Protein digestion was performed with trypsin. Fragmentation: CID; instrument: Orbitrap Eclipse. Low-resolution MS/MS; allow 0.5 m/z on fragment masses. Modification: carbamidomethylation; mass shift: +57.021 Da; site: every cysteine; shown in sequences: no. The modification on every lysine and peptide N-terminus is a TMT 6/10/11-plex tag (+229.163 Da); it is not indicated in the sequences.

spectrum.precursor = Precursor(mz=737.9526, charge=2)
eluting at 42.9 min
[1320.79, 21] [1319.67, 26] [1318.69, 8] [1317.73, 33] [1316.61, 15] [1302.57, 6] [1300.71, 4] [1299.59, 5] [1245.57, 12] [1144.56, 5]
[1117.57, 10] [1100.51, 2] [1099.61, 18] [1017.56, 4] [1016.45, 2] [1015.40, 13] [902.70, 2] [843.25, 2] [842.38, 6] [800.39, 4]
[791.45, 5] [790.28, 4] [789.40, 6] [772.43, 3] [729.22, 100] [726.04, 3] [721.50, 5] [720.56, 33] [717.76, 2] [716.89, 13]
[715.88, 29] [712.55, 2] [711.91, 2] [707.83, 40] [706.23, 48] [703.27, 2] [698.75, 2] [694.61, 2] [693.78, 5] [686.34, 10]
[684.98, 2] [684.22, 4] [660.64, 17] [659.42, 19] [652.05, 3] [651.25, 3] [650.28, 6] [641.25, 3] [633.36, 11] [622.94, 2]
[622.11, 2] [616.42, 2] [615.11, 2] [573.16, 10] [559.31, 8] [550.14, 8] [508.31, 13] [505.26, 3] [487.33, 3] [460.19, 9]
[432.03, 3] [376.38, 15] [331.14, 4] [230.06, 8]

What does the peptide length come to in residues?
8 residues long.

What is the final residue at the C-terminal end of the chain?
K = lysine.

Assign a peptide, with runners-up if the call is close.
TELIRQEK
Confidence: 99%

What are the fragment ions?
- y1, 376.38
- y2, 505.26
- y3, 633.36
- y4, 789.40
- y6, 1015.40
- y6^2+, 508.31
- y7, 1144.56
- b1, 331.14
- b2, 460.19
- b3, 573.16
- b4, 686.34
- b5, 842.38
- b7, 1099.61
- y2-H2O, 487.33
- y4-NH3, 772.43
- precursor-H2O^2+, 729.22
- b5 13C, 843.25
- y6 13C, 1016.45
- b7 13C, 1100.51